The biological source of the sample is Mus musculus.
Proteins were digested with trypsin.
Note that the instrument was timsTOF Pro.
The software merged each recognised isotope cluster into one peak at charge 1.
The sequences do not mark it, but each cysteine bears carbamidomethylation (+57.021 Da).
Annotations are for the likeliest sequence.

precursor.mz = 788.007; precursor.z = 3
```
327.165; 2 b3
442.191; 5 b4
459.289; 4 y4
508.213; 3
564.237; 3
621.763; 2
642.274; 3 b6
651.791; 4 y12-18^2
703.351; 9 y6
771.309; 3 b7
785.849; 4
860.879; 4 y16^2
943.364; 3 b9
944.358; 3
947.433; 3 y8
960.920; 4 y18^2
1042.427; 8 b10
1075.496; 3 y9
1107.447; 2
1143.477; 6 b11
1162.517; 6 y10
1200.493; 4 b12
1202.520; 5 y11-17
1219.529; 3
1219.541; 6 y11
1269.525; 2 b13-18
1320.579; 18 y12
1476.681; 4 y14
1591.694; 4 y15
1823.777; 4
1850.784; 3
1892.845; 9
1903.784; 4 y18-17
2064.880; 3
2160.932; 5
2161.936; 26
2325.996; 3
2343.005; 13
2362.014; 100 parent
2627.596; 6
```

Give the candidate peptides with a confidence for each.
1) (pyro)-QKSDAEEDGVTGSQDEEDSKPK (99%)

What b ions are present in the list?
b3, b4, b6, b7, b9, b10, b11 and b12.

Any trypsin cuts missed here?
The chain stayed uncut after K2, which makes 1.